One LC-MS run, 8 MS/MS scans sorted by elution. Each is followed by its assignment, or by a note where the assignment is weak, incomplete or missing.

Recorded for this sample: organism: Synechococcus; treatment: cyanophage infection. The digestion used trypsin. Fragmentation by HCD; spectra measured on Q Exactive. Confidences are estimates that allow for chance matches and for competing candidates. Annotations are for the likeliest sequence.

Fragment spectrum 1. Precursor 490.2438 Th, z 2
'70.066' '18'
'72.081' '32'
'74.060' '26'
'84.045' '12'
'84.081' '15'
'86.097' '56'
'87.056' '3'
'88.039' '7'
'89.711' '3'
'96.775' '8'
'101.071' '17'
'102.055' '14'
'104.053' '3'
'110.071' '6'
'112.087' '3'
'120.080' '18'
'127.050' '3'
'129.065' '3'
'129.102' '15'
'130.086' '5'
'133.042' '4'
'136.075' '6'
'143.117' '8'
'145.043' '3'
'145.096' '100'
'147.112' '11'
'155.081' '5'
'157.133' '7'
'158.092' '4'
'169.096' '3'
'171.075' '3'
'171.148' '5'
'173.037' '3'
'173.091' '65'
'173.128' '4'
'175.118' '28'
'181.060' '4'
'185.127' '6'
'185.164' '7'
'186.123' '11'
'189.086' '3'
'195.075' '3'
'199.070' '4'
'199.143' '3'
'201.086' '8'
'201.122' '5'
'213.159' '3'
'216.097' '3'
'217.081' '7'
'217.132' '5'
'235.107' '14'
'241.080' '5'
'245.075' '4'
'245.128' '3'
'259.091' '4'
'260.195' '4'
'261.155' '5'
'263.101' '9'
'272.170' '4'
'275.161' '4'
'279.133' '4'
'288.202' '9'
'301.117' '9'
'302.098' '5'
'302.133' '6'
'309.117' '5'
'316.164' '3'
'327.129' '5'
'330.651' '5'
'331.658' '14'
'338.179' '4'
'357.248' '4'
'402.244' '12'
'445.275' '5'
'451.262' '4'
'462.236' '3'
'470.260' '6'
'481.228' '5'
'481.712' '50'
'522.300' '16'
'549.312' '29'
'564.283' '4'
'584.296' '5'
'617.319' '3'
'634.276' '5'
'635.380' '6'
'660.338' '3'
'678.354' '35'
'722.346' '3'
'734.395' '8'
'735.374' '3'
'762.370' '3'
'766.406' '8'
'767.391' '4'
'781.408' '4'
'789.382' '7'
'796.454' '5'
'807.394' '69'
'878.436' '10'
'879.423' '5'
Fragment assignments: 145.096: a2; 807.394: y6; 173.091: b2; 86.097: immonium L/I; 678.354: y5; 549.312: y4; 175.118: y1; 74.060: a1; 120.080: immonium F; 102.055: immonium E; 402.244: y3; 84.045: immonium E-H2O; 878.436: y7; 288.202: y2; 201.086: int(AE); 789.382: y6-H2O; 302.133: b3; 241.080: int(EE-H2O); 155.081: b2-H2O; 158.092: y1-NH3; 259.091: int(EE); 275.161: y4 2+; 660.338: y5-H2O; 87.056: immonium N; 112.087: immonium R-NH3
Leading candidate: TAEEFNIR
Probability: 99%

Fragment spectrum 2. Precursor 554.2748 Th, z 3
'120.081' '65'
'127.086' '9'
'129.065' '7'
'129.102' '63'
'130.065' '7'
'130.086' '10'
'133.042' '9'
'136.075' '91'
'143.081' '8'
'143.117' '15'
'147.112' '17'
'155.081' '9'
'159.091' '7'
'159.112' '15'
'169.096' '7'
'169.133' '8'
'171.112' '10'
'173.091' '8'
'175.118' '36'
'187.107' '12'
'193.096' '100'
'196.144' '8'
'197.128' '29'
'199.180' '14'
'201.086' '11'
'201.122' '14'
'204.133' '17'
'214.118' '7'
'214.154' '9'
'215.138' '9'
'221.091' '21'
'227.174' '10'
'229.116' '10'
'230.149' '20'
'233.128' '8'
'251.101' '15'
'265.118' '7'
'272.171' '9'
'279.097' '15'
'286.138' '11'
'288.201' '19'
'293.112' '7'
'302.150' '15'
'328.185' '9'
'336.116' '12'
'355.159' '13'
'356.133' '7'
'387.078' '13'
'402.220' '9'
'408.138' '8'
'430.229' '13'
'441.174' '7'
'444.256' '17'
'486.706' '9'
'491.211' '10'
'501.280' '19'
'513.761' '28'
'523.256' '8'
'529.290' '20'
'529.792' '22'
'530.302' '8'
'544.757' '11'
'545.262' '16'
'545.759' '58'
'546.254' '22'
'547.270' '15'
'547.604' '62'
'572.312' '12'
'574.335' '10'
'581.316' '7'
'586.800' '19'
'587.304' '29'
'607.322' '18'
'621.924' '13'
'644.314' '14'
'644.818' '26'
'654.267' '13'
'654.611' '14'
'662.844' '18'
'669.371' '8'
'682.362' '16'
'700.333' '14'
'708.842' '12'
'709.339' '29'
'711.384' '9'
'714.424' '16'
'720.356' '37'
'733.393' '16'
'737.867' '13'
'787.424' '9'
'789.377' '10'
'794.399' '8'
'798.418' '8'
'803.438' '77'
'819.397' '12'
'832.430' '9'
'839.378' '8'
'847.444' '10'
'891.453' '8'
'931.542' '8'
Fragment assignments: 193.096: a2; 136.075: immonium Y; 803.438: y7; 720.356: y12 2+; 175.118: y1; 221.091: b2; 662.844: y11 2+; 607.322: y5; 444.256: y4; 336.116: b3; 572.312: y10-H2O 2+; 402.220: y7 2+; 272.171: y2; 931.542: y8; 408.138: int(DYE); 581.316: y10 2+; 214.118: y4-NH3 2+
Leading candidate: GYDYETKPVYTAPR picked at isotope +1
Probability: 99%

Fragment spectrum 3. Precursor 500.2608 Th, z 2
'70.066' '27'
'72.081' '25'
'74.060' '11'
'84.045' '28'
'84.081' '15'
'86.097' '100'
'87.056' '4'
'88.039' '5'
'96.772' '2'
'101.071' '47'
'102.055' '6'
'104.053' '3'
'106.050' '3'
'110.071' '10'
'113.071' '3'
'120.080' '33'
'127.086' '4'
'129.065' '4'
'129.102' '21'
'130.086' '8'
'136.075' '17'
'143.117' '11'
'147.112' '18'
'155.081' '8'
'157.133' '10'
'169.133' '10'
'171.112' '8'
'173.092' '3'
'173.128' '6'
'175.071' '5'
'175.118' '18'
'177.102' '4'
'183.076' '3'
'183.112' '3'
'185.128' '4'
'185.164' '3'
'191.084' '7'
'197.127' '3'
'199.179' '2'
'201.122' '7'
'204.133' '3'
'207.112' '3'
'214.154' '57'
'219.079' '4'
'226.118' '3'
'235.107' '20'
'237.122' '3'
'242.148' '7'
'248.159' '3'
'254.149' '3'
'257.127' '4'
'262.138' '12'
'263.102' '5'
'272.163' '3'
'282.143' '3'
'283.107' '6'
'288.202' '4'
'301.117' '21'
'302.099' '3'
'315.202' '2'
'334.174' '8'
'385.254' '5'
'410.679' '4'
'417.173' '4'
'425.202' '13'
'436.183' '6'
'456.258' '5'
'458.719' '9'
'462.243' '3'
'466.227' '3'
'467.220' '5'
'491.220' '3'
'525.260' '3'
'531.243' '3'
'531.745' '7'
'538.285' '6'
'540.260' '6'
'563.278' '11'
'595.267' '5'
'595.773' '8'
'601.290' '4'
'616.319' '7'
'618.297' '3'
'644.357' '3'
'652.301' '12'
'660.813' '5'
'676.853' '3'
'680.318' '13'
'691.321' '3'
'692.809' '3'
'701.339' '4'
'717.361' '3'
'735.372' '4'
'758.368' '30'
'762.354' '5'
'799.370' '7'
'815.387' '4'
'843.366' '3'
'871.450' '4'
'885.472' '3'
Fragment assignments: 86.097: immonium L/I; 214.154: a2; 101.071: a1; 758.368: y6; 129.102: y1-H2O; 147.112: y1; 136.075: immonium Y; 84.081: immonium K-NH3; 425.202: y3; 262.138: y2; 130.086: y1-NH3; 334.174: int(LGY); 242.148: b2; 538.285: y4; 88.039: immonium D; 871.450: y7; 129.065: b1
Leading candidate: (cam)-ALGYIYDK
Probability: 75%

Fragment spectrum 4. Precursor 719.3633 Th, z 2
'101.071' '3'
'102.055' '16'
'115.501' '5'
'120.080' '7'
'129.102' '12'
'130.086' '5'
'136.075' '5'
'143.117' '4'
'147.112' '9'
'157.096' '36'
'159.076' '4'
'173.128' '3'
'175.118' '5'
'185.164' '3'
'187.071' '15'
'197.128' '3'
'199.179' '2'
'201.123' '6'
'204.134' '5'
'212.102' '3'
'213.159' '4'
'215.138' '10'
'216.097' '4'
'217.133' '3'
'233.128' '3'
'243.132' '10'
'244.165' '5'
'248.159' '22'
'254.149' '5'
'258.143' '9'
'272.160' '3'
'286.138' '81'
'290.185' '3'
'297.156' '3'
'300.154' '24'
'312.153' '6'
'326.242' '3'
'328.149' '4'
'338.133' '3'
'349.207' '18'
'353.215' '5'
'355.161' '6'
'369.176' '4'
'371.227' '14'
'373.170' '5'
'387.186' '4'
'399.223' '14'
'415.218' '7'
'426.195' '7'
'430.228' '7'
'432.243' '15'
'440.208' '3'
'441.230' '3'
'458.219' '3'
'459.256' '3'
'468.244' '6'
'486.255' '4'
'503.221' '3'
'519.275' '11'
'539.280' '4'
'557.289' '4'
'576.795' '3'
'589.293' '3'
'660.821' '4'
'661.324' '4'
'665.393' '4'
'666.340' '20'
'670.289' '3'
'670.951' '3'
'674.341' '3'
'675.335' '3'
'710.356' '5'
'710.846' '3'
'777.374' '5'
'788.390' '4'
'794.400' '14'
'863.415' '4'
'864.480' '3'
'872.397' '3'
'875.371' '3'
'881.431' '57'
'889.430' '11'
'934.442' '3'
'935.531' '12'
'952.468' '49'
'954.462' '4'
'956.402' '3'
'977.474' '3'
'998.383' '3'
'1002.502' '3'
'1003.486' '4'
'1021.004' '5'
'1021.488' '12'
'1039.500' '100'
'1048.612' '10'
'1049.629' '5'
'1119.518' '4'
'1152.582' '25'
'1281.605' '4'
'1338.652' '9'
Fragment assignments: 1039.500: y10; 286.138: b3; 881.431: y8; 952.468: y9; 157.096: b2; 1152.582: y11; 300.154: int(GEL); 248.159: y2; 666.340: y6; 349.207: y3; 102.055: immonium E; 187.071: int(GE); 432.243: y4; 371.227: a4; 399.223: b4; 794.400: y7; 129.102: a2; 1021.488: y10-H2O; 519.275: y5; 215.138: int(EL-CO); 243.132: int(EL); 1338.652: y13; 147.112: y1; 258.143: a3; 120.080: immonium F; 415.218: y4-NH3; 468.244: b5-H2O; 201.123: int(LS); 777.374: y7-NH3; 130.086: y1-NH3; 710.356: prec-H2O 2+; 254.149: int(LSA-H2O); 373.170: int(ST(-h2o)TT); 216.097: int(SQ); 486.255: b5; 661.324: y13-H2O 2+ isotope; 539.280: b6-H2O; 660.821: y13-H2O 2+; 159.076: int(SA); 387.186: int(GELS); 557.289: b6; 863.415: y8-H2O; 576.795: y11 2+; 272.160: int(LSA); 173.128: int(LS-CO); 101.071: immonium Q; 710.846: prec-NH3 2+
Leading candidate: VGELSASQFST(-h2o)TTK
Probability: 85%

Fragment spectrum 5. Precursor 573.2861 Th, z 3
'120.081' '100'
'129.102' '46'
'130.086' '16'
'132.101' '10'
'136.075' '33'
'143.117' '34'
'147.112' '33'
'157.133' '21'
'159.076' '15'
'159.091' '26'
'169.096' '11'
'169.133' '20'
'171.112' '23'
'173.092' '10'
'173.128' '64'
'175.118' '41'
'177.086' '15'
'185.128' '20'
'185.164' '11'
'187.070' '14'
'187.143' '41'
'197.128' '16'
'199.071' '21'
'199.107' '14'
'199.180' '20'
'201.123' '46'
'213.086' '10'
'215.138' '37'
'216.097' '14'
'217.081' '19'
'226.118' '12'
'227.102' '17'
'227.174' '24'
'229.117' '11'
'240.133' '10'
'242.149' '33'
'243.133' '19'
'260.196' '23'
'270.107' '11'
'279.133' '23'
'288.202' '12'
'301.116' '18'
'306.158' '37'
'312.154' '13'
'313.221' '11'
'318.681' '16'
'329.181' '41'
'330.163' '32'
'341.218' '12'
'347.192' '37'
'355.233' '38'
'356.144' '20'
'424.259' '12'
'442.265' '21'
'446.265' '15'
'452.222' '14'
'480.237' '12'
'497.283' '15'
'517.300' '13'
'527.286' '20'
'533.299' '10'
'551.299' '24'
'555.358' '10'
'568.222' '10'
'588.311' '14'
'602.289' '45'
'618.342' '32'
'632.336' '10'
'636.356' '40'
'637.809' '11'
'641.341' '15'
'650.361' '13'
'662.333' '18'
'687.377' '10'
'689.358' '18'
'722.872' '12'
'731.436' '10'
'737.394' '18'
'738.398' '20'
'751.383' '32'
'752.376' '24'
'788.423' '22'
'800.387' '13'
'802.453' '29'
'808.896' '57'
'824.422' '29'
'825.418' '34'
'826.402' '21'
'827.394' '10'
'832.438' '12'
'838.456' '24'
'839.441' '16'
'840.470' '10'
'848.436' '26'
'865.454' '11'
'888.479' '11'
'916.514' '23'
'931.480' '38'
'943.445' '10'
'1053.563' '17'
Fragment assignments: 173.128: a2; 201.123: b2; 602.289: y10 2+; 175.118: y1; 636.356: y5; 751.383: y6; 330.163: b3; 848.436: y7; 318.681: y5 2+; 312.154: b3-H2O; 480.237: y8-H2O 2+; 637.809: y11 2+
Leading candidate: SIELAPEEPDPHLNR picked at isotope +1
Probability: 99%

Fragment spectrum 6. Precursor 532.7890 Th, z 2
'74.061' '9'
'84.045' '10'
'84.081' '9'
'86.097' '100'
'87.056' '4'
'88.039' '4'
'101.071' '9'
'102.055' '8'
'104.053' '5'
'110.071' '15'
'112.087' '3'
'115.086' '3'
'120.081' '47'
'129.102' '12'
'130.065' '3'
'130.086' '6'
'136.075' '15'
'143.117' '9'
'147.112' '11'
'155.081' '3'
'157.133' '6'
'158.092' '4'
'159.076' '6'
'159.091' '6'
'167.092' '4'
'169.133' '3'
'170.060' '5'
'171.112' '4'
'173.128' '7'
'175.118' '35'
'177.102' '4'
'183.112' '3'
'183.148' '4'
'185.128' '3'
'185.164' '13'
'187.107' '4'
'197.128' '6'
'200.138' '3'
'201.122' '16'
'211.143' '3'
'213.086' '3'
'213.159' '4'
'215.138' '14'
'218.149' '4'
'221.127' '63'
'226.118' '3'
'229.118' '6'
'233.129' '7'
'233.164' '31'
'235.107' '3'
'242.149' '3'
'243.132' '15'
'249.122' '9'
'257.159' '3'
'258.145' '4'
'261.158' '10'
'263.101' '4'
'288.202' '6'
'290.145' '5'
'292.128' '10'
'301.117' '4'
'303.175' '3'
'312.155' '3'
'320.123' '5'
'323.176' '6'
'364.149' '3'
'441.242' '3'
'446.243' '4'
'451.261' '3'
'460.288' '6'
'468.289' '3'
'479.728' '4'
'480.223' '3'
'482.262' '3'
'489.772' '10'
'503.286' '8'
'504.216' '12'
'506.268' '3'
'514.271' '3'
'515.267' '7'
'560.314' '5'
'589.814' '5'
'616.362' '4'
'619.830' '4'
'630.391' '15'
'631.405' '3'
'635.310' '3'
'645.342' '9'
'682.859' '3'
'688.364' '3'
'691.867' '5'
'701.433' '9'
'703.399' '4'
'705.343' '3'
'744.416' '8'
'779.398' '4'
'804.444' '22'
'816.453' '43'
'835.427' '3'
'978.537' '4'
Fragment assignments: 86.097: immonium L/I; 221.127: a2; 120.081: immonium F; 816.453: y8; 175.118: y1; 630.391: y6; 74.061: a1; 249.122: b2; 701.433: y7; 288.202: y2; 460.288: y4; 158.092: y1-NH3; 112.087: immonium R-NH3; 364.149: b3; 242.149: int(AGL); 482.262: y9 2+
Leading candidate: TFN(deam)AGLATLR
Probability: 99%

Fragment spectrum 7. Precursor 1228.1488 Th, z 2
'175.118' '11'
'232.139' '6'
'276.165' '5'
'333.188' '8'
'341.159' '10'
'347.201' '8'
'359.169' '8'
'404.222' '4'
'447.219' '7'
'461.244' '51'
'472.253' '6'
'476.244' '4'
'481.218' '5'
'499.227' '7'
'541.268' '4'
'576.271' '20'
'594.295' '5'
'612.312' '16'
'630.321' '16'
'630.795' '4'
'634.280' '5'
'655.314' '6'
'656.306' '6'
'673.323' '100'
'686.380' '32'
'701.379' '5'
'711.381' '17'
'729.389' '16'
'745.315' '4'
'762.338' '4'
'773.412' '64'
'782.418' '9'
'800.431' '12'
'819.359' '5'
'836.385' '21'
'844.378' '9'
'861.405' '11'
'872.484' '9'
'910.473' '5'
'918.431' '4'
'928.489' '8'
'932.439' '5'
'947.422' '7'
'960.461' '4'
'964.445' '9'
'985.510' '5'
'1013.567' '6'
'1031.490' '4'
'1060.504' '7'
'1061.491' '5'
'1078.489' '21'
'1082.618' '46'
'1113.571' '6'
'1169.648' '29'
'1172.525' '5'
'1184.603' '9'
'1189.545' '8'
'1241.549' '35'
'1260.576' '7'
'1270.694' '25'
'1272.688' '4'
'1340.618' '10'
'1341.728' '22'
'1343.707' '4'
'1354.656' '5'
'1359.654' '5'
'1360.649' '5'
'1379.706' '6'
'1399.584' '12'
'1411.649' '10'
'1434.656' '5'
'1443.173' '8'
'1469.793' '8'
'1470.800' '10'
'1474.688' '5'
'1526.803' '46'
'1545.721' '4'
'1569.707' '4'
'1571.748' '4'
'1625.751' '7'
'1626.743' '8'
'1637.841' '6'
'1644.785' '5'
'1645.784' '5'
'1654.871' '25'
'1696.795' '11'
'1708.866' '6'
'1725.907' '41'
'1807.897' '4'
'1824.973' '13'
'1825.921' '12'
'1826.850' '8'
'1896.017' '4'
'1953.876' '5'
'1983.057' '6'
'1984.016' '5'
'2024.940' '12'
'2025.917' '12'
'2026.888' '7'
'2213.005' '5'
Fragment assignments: 773.412: y7; 1082.618: y10; 1526.803: y15; 1725.907: y17; 686.380: y6; 1169.648: y11; 1270.694: y12; 1654.871: y16; 1341.728: y13; 711.381: b7-H2O; 729.389: b7; 612.312: b6-H2O; 630.321: b6; 1824.973: y18; 800.431: b8; 175.118: y1; 341.159: b3-H2O; 1470.800: y14 isotope; 1184.603: b12; 782.418: b8-H2O; 872.484: y8; 1469.793: y14; 359.169: b3; 347.201: y3; 928.489: b9; 1637.841: y16-NH3; 1983.057: y20; 1113.571: b11; 1708.866: y17-NH3; 472.253: b4; 1354.656: b14-H2O; 910.473: b9-H2O; 276.165: y2; 985.510: b10; 476.244: y4; 1896.017: y19
Leading candidate: ATWLSAVAQGQATSPLVSPLEATR picked at isotope +1
Probability: 99%

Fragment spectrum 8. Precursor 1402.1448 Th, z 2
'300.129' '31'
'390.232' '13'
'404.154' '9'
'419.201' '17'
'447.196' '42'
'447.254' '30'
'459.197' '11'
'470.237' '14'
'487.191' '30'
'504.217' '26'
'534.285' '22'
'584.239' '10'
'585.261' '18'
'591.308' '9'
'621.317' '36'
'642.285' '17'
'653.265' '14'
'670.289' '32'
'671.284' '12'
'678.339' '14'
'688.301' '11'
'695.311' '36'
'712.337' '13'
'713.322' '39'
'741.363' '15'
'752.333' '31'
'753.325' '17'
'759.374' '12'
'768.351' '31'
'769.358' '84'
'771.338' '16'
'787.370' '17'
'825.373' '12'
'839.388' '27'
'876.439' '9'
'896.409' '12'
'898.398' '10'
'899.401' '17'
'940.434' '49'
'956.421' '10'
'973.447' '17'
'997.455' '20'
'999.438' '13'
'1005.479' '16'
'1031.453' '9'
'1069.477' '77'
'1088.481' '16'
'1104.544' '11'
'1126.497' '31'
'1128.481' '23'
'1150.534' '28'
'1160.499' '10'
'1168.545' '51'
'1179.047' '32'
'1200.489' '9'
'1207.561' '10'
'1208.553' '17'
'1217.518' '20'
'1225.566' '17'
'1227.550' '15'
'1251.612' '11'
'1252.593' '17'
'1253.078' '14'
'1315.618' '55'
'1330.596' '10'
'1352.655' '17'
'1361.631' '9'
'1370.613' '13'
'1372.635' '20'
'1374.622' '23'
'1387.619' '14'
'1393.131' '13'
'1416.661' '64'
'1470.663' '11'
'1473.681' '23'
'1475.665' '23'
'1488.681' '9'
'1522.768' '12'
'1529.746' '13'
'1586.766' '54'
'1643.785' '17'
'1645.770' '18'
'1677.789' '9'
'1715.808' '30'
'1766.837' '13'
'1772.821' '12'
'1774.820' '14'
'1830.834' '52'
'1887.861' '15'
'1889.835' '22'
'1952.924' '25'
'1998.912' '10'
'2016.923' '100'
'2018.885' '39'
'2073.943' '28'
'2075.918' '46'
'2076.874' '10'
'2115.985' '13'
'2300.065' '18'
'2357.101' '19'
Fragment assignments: nothing assigned
Leading candidate: unknown